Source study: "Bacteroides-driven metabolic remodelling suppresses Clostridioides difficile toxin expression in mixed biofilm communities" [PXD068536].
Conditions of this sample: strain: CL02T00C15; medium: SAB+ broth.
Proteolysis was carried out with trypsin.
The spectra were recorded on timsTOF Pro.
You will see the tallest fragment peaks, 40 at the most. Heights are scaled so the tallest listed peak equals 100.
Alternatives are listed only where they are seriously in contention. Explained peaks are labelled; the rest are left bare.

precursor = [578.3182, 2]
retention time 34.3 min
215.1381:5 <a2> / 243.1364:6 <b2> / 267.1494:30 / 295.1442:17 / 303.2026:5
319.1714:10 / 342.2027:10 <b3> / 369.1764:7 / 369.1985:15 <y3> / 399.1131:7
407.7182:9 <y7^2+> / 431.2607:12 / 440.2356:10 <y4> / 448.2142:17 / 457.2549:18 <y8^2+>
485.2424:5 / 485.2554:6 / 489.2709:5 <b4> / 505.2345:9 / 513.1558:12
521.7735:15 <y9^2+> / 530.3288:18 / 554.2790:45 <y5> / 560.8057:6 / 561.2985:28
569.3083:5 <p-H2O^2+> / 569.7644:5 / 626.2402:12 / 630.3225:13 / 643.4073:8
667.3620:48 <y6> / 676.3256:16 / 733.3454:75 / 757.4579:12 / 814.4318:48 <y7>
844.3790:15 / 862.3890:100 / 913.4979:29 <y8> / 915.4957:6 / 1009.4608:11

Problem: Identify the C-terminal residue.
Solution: R, arginine.

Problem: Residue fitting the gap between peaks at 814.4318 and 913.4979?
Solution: That is a gap of 99.0661, so it matches valine (V) (residue mass 99.0684).

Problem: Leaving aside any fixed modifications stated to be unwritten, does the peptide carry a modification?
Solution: The answer is no.

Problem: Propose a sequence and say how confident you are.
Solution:
1) IEVFLNAHGR [confident, 99%]

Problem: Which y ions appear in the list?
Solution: y3, y4, y5, y6, y7, y8 and y9.

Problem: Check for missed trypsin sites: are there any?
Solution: Missed cleavages: none.

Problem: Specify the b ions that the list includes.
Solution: b2, b3 and b4.